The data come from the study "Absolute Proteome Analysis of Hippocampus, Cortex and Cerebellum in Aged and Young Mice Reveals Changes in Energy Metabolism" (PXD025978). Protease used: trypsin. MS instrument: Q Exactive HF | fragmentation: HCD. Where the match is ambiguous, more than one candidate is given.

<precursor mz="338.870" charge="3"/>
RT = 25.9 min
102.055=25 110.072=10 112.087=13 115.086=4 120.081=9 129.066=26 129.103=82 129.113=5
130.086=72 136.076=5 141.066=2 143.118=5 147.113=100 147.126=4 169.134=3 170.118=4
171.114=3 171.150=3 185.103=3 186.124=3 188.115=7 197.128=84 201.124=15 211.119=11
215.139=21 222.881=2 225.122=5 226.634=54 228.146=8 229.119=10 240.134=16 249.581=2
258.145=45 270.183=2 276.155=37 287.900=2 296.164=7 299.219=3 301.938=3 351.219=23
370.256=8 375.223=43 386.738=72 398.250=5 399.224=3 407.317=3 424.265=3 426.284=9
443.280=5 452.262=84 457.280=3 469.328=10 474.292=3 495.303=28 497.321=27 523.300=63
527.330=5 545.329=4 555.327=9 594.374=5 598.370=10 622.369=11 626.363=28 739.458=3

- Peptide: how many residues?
  A total of 9 residues.

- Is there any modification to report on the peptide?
  No, none to report.

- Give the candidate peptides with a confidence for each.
    EIARAVVEK (firm)

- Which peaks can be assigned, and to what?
  a1	102.055
imm. R-NH3	112.087
y1-H2O	129.103
imm. R	129.113
y1-NH3	130.086
internal AV-CO	143.118
y1	147.113
internal AV	171.114
y3++	188.115
internal VE-CO	201.124
a2	215.139
b2-H2O	225.122
b4-H2O++	226.634
internal AR	228.146
internal VE	229.119
y2-H2O	258.145
internal AVV	270.183
y2	276.155
b3-H2O	296.164
y6++	351.219
y3	375.223
y7++	386.738
internal ARAV	398.250
internal AVVE	399.224
internal RAVV	426.284
y8++	443.280
b4-H2O	452.262
y4	474.292
b5-H2O	523.300
y5	545.329
b6-H2O	622.369

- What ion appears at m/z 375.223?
  The ion y3 accounts for m/z 375.223: the last 3 residues (VEK), charge 1+.

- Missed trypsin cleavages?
  Count: 1. Location: after R4.